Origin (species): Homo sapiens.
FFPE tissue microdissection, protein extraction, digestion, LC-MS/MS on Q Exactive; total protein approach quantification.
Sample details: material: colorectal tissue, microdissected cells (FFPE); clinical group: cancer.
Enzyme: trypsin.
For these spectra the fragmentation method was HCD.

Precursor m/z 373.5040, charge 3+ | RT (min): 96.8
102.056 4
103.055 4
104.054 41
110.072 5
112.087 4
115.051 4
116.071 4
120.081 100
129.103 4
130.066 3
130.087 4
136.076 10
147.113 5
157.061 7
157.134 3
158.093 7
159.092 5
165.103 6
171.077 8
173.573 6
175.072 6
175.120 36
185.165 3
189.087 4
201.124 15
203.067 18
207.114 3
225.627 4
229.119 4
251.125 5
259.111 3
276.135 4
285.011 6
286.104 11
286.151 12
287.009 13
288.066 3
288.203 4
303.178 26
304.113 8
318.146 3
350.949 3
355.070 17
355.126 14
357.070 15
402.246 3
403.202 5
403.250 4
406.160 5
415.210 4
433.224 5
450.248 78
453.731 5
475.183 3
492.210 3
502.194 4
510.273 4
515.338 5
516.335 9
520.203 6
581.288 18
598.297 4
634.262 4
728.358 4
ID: SDTSFMFQR [near certain]
Elemental formula: C48H71N13O16S
Explained intensity: 61%
Protein match: Annexin A4 (ANXA4, P09525)
Residues: 142-150
Organism: Homo sapiens
Interpreted peaks: 175.120 (y1), 303.178 (y2), 450.248 (y3), 225.627 (y3(2+)), 581.288 (y4), 728.358 (y5), 203.067 (b2), 304.113 (b3), 158.093 (y1-NH3), 286.151 (y2-NH3), 433.224 (y3-NH3), 286.104 (b3-H2O), 520.203 (b5-H2O), 175.072 (a2), 171.077 (TS-H2O internal), 189.087 (TS internal), 276.135 (FQ internal), 104.054 (imm(M)), 112.087 (imm(R-NH3)), 120.081 (imm(F))